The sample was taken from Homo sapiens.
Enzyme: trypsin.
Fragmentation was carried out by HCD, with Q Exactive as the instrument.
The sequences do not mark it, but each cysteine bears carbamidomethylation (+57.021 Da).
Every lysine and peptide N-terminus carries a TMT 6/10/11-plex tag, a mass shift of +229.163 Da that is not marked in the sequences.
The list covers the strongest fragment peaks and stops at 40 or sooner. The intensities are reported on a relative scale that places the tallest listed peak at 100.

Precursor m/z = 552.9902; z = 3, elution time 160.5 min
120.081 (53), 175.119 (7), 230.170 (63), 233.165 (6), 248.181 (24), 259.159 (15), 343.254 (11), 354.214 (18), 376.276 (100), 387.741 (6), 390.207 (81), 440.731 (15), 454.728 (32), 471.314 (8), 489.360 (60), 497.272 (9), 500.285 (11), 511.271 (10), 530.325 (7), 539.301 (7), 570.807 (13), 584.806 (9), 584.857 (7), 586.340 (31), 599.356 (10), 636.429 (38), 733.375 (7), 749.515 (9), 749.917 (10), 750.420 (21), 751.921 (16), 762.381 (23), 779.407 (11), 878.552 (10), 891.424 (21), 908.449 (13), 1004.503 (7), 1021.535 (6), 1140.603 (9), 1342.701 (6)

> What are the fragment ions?
120.081: F immonium
230.170: tag ion
259.159: b2²⁺
376.276: y1
390.207: b4²⁺
454.728: b5²⁺
489.360: y2
500.285: b2-NH3
511.271: b6²⁺
584.806: b7²⁺
636.429: y3
749.515: y4
762.381: b4-NH3
779.407: b4
878.552: y5
891.424: b5-NH3
908.449: b5
1004.503: b6-NH3
1021.535: b6

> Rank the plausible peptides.
MRFDEIFLK
How sure: 99%

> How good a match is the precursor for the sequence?
Theoretical m/z 552.9898; mass error +0.8 ppm.

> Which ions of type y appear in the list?
y1, y2, y3, y4 and y5.

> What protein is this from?
Epidermal growth factor receptor substrate 15-like 1 (EPS15L1, Q9UBC2), residues 277 to 285.

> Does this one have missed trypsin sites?
1 missed: after R2.